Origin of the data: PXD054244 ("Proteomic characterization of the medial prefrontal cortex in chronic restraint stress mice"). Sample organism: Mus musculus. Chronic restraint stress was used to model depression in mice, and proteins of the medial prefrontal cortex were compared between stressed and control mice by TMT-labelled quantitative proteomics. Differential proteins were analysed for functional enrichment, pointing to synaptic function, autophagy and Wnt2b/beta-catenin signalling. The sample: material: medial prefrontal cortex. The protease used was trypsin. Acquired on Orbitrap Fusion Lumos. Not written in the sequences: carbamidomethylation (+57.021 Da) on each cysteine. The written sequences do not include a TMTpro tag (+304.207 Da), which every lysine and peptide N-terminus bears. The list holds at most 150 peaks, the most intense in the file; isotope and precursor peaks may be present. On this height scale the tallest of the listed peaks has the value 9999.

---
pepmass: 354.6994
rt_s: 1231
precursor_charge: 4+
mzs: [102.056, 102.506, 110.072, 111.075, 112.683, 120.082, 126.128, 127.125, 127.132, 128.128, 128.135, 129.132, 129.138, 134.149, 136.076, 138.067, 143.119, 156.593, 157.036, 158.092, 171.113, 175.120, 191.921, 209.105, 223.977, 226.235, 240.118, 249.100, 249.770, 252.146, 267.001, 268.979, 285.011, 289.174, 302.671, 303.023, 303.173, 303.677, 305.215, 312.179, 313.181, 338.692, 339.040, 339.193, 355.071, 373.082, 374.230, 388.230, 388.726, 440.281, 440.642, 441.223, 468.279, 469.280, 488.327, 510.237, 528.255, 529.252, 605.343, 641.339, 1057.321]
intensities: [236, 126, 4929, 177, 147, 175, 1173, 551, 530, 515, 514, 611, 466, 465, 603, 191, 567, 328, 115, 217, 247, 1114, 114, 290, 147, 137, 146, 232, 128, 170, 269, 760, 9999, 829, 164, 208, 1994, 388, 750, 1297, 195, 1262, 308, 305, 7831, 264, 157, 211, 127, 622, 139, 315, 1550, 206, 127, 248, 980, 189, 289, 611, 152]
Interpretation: YHAVISEHR
Probability correct: 99%
Monoisotopic mass: 1414.7642 Da
Matched intensity: 51%
Backbone bonds with an ion: 8 of 8
Observed mass: 1414.768 Da
Order taken from the database: none
Peak assignments: y1 175.120, y2 312.179, y2 2+ 156.593, y3 441.223, y4 528.255, y5 641.339, b1 468.279, b2 605.343, b2 2+ 303.173, b3 2+ 338.692, b4 2+ 388.230, y1-NH3 158.092, a1 440.281, internal AV-CO 143.119, internal AV 171.113, internal HA 209.105, immonium E 102.056, immonium H 110.072, immonium Y 136.076, whole tag 305.215, reporter 126.128, reporter 127.125, reporter 127.132, reporter 128.128, reporter 128.135, reporter 129.132, reporter 129.138, reporter 134.149, immonium H isotope 111.075, b2 2+ isotope 303.677, y2 isotope 313.181, b3 2+ isotope 339.193, b1 isotope 469.280